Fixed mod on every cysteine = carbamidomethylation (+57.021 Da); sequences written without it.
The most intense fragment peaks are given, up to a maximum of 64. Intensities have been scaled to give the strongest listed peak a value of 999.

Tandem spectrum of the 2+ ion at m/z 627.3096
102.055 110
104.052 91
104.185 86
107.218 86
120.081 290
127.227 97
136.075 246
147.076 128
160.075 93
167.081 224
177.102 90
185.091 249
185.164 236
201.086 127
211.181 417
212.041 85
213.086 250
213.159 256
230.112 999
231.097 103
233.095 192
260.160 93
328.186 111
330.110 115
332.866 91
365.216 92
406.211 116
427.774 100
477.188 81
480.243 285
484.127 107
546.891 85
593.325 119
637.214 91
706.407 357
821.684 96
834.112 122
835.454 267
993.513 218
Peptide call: EMSAELIDAFK
How sure: 99%
Competing matches: -
PTMs: none | Calculated mass: 1252.6009 Da | Error: +3.0 ppm | Intensity explained: 30% | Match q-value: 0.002 | From protein: Uncharacterized protein LOC116307644 (LOC116307644, A0A6P8J2I9) | Protein positions: 101-111 | Residues whose order the peaks leave open: E1-M2, S3-A4, A9-K11
Annotation:
102.055 110 a1
104.052 91 imm M
104.185 86 unassigned
107.218 86 unassigned
120.081 290 imm F
127.227 97 unassigned
136.075 246 unassigned
147.076 128 unassigned
160.075 93 unassigned
167.081 224 unassigned
177.102 90 unassigned
185.091 249 unassigned
185.164 236 unassigned
201.086 127 unassigned
211.181 417 unassigned
212.041 85 unassigned
213.086 250 unassigned
213.159 256 unassigned
230.112 999 unassigned
231.097 103 unassigned
233.095 192 a2
260.160 93 unassigned
328.186 111 unassigned
330.110 115 b3-H2O
332.866 91 unassigned
365.216 92 y3
406.211 116 unassigned
427.774 100 unassigned
477.188 81 unassigned
480.243 285 y4
484.127 107 unassigned
546.891 85 unassigned
593.325 119 y5
637.214 91 unassigned
706.407 357 y6
821.684 96 unassigned
834.112 122 unassigned
835.454 267 y7
993.513 218 y9

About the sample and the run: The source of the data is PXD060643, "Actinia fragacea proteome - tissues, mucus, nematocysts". The sample originates from Actinia fragacea. Cleaved with trypsin. The mass spectrometer was Q Exactive HF.